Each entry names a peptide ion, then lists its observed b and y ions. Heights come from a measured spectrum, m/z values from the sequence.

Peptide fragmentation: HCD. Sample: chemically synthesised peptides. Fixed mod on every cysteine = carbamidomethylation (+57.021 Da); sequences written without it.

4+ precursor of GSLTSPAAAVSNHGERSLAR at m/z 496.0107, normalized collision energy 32
- 145.06 ... 86 = b2
- 175.12 ... 118 = y1
- 258.14 ... 98 = b3
- 359.19 ... 79 = b4
- 409.22 ... 69 = y11³⁺
- 456.58 ... 79 = y13³⁺
- 463.25 ... 52 = y8²⁺
- 512.61 ... 852 = y15³⁺
- 520.27 ... 138 = y9²⁺
- 541.62 ... 118 = y16³⁺
- 563.79 ... 621 = y10²⁺
- 613.32 ... 586 = y11²⁺
- 614.31 ... 133 = b7
- 648.84 ... 671 = y12²⁺
- 684.36 ... 1000 = y13²⁺
- 719.88 ... 948 = y14²⁺
- 768.41 ... 344 = y15²⁺
- 862.45 ... 65 = y17²⁺
- 962.50 ... 55 = y19²⁺

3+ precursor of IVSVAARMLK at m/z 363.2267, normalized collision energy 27
- 147.11 ... 674 = y1
- 213.16 ... 126 = b2
- 260.20 ... 116 = y2
- 394.74 ... 161 = y7²⁺
- 438.26 ... 1000 = y8²⁺
- 487.79 ... 323 = y9²⁺
- 618.38 ... 187 = y5
- 689.41 ... 849 = y6
- 788.48 ... 105 = y7
- 875.51 ... 81 = y8

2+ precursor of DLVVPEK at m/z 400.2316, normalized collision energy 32
- 147.11 ... 150 = y1
- 229.12 ... 193 = b2
- 276.16 ... 77 = y2
- 328.19 ... 37 = b3
- 373.21 ... 1000 = y3
- 472.28 ... 187 = y4
- 571.34 ... 117 = y5
- 684.43 ... 17 = y6

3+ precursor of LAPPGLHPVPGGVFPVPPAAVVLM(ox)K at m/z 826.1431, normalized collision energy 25
- 147.11 ... 10 = y1
- 185.13 ... 25 = b2
- 282.18 ... 17 = b3
- 294.15 ... 4 = y2
- 407.23 ... 6 = y3
- 422.75 ... 17 = y8²⁺
- 436.26 ... 8 = b5
- 471.28 ... 1000 = y9²⁺
- 506.30 ... 12 = y4
- 520.81 ... 6 = y10²⁺
- 547.31 ... 3 = b12²⁺
- 569.34 ... 143 = y11²⁺
- 596.85 ... 67 = b13²⁺
- 605.37 ... 7 = y5
- 642.87 ... 128 = y12²⁺
- 670.38 ... 147 = b14²⁺
- 686.40 ... 12 = b7
- 718.91 ... 119 = b15²⁺
- 768.44 ... 85 = b16²⁺
- 797.95 ... 20 = y16²⁺
- 816.97 ... 8 = b17²⁺
- 844.50 ... 50 = y8
- 882.52 ... 27 = b9
- 941.55 ... 473 = y9
- 1040.62 ... 28 = y10
- 1093.62 ... 8 = b12
- 1098.12 ... 11 = y22²⁺
- 1137.67 ... 213 = y11
- 1146.65 ... 25 = y23²⁺
- 1192.68 ... 105 = b13
- 1284.74 ... 11 = y12
- 1339.75 ... 156 = b14
- 1535.87 ... 76 = b16

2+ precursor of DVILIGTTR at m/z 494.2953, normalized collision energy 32
- 175.12 ... 432 = y1
- 215.10 ... 365 = b2
- 328.19 ... 405 = b3
- 434.24 ... 624 = y4
- 441.27 ... 99 = b4
- 547.32 ... 1000 = y5
- 660.40 ... 884 = y6
- 773.49 ... 472 = y7

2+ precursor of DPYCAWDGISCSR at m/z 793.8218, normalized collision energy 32
- 175.12 ... 63 = y1
- 213.09 ... 372 = b2
- 262.15 ... 46 = y2
- 376.15 ... 323 = b3
- 422.18 ... 72 = y3
- 509.21 ... 420 = y4
- 536.18 ... 177 = b4
- 607.22 ... 197 = b5
- 622.30 ... 79 = y5
- 679.32 ... 1000 = y6
- 687.78 ... 10 = y11²⁺
- 736.31 ... 46 = y12²⁺
- 793.30 ... 37 = b6
- 794.35 ... 708 = y7
- 965.35 ... 16 = b8
- 980.43 ... 874 = y8
- 1051.46 ... 887 = y9
- 1211.49 ... 737 = y10
- 1374.56 ... 246 = y11

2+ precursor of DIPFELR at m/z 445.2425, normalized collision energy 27
- 175.12 ... 25 = y1
- 229.12 ... 74 = b2
- 288.20 ... 47 = y2
- 331.19 ... 1000 = y5²⁺
- 417.25 ... 80 = y3
- 564.31 ... 139 = y4
- 661.37 ... 523 = y5

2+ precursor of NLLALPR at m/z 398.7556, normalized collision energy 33
- 175.12 ... 99 = y1
- 228.13 ... 179 = b2
- 272.17 ... 137 = y2
- 341.22 ... 92 = b3
- 385.26 ... 119 = y3
- 456.29 ... 662 = y4
- 525.34 ... 55 = b5
- 569.38 ... 1000 = y5
- 682.46 ... 28 = y6

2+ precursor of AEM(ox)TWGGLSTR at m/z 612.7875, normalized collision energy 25
- 175.12 ... 29 = y1
- 201.09 ... 134 = b2
- 276.17 ... 42 = y2
- 348.12 ... 224 = b3
- 363.20 ... 149 = y3
- 388.71 ... 9 = y7²⁺
- 439.23 ... 7 = y8²⁺
- 449.17 ... 153 = b4
- 476.28 ... 42 = y4
- 512.75 ... 389 = y9²⁺
- 533.30 ... 167 = y5
- 577.27 ... 46 = y10²⁺
- 590.33 ... 1000 = y6
- 635.25 ... 70 = b5
- 692.27 ... 23 = b6
- 749.29 ... 10 = b7
- 776.40 ... 460 = y7
- 862.38 ... 20 = b8
- 877.45 ... 420 = y8
- 949.41 ... 5 = b9
- 1024.49 ... 118 = y9
- 1153.53 ... 1 = y10

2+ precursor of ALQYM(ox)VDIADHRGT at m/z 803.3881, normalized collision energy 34
- 185.13 ... 200 = b2
- 313.19 ... 315 = b3
- 333.19 ... 84 = y3
- 385.20 ... 10 = y7²⁺
- 442.71 ... 17 = y8²⁺
- 470.25 ... 1000 = y4
- 476.25 ... 71 = b4
- 492.25 ... 16 = y9²⁺
- 565.77 ... 30 = y10²⁺
- 585.27 ... 102 = y5
- 623.29 ... 35 = b5
- 647.30 ... 45 = y11²⁺
- 656.31 ... 214 = y6
- 711.33 ... 23 = y12²⁺
- 715.35 ... 3 = b12²⁺
- 722.35 ... 13 = b6
- 767.87 ... 9 = y13²⁺
- 769.40 ... 246 = y7
- 837.38 ... 10 = b7
- 884.42 ... 276 = y8
- 950.47 ... 3 = b8
- 983.49 ... 220 = y9
- 1130.53 ... 78 = y10
- 1293.59 ... 77 = y11
- 1421.65 ... 10 = y12

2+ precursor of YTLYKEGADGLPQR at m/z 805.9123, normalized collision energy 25
- 175.12 ... 84 = y1
- 265.12 ... 173 = b2
- 303.18 ... 11 = y2
- 378.20 ... 285 = b3
- 400.23 ... 628 = y3
- 513.31 ... 38 = y4
- 535.78 ... 329 = y10²⁺
- 541.27 ... 187 = b4
- 570.34 ... 818 = y5
- 617.31 ... 496 = y11²⁺
- 669.36 ... 102 = b5
- 673.86 ... 583 = y12²⁺
- 685.36 ... 189 = y6
- 724.38 ... 317 = y13²⁺
- 756.40 ... 119 = y7
- 798.40 ... 410 = b6
- 813.42 ... 941 = y8
- 855.42 ... 74 = b7
- 926.46 ... 85 = b8
- 942.46 ... 1000 = y9
- 1041.49 ... 376 = b9
- 1070.56 ... 693 = y10
- 1098.51 ... 26 = b10
- 1211.59 ... 267 = b11
- 1233.62 ... 297 = y11
- 1346.71 ... 102 = y12
- 1436.71 ... 41 = b13

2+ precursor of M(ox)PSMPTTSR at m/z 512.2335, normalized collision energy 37
- 175.12 ... 455 = y1
- 245.10 ... 302 = b2
- 262.15 ... 244 = y2
- 561.30 ... 1000 = y5
- 692.34 ... 322 = y6
- 779.37 ... 438 = y7
- 876.42 ... 296 = y8

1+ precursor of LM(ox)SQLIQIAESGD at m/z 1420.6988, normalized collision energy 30
- 261.13 ... 142 = b2
- 278.10 ... 72 = y3
- 348.16 ... 67 = b3
- 476.22 ... 552 = b4
- 478.18 ... 81 = y5
- 589.30 ... 1000 = b5
- 702.39 ... 374 = b6
- 830.44 ... 420 = b7
- 943.53 ... 159 = b8
- 1014.57 ... 78 = b9

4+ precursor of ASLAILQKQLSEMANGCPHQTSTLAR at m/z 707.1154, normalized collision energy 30
- 159.08 ... 28 = b2
- 175.12 ... 41 = y1
- 272.16 ... 76 = b3
- 343.20 ... 126 = b4
- 456.28 ... 54 = b5
- 457.25 ... 12 = y8²⁺
- 477.29 ... 24 = b9²⁺
- 505.77 ... 110 = y9²⁺
- 547.32 ... 27 = y5
- 569.37 ... 24 = b6
- 585.79 ... 29 = y10²⁺
- 614.30 ... 80 = y11²⁺
- 648.37 ... 47 = y6
- 671.32 ... 94 = y12²⁺
- 707.39 ... 1000 = b13²⁺
- 710.35 ... 56 = y19³⁺
- 753.03 ... 22 = y20³⁺
- 772.36 ... 121 = y14²⁺
- 776.43 ... 59 = y7
- 790.73 ... 71 = y21³⁺
- 823.07 ... 27 = b23³⁺
- 828.42 ... 98 = y22³⁺
- 836.88 ... 70 = y15²⁺
- 852.10 ... 95 = y23³⁺
- 880.40 ... 117 = y16²⁺
- 913.48 ... 20 = y8
- 936.94 ... 62 = y17²⁺
- 953.58 ... 52 = b9
- 1000.97 ... 28 = y18²⁺
- 1010.54 ... 131 = y9
- 1065.02 ... 32 = y19²⁺